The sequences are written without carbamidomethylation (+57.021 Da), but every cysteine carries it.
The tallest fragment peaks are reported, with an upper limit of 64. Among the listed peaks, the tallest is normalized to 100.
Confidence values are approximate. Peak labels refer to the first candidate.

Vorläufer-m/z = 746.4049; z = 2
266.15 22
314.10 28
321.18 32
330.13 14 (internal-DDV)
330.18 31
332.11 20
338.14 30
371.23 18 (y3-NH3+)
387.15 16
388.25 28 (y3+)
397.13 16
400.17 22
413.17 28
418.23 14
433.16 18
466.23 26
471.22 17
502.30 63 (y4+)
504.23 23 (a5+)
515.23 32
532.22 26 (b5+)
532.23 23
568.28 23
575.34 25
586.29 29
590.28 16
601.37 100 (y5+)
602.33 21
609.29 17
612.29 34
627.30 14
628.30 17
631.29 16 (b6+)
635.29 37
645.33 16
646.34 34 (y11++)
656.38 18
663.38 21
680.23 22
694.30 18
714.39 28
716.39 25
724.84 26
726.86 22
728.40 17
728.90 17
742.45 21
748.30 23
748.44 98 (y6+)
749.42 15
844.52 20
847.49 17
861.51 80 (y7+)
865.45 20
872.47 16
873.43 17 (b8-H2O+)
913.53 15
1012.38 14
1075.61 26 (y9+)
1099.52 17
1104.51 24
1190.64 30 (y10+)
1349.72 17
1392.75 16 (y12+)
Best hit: VTTDDVLFVNQLK
Confidence: very strong, 99%
Elemental formula: C67H110N16O22; Mass error: -1.9 ppm; Matched intensity: 36%; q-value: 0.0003; Protein: Large ribosomal subunit protein bL21m (CHLRE_09g388550v5, A0A2K3DDN8); Neutral mass: 1490.795 Da; Stretches of unproven order: Q11-K13

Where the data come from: Proteins were digested with trypsin. The data come from Q Exactive.